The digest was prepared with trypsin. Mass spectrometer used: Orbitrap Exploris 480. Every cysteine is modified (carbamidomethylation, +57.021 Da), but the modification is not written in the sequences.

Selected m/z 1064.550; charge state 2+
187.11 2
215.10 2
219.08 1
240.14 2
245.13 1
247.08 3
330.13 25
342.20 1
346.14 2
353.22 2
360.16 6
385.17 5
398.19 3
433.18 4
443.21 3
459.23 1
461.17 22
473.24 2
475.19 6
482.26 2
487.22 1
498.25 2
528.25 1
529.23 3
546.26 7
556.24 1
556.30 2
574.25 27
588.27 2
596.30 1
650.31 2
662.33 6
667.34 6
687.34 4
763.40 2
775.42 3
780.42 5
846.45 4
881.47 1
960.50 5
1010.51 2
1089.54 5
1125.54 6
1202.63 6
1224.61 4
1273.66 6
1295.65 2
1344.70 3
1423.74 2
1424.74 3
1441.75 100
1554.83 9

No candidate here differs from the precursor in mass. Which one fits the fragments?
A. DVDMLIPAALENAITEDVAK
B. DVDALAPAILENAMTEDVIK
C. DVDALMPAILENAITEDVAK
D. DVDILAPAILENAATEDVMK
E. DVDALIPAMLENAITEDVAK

Answer: A
The matched b and y ions number 15 for A, 2 for B, 8 for C, 5 for D and 9 for E.

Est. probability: 99%
Marked peaks:
187.11 a2
215.10 b2
219.08 int(DM-CO)
240.14 int(PAA)
245.13 int(ML)
247.08 int(DM)
330.13 b3
346.14 int(VDM)
353.22 int(IPAA)
360.16 int(DML)
433.18 a4
459.23 int(VDML)
461.17 b4
473.24 int(DMLI)
482.26 int(PAALE)
546.26 a5
556.24 b5-H2O
574.25 b5
596.30 int(PAALEN)
662.33 y6
687.34 b6
775.42 y7
846.45 y8
960.50 y9
1089.54 y10
1202.63 y11
1273.66 y12
1344.70 y13
1423.74 y14-H2O
1424.74 y14-NH3
1441.75 y14
1554.83 y15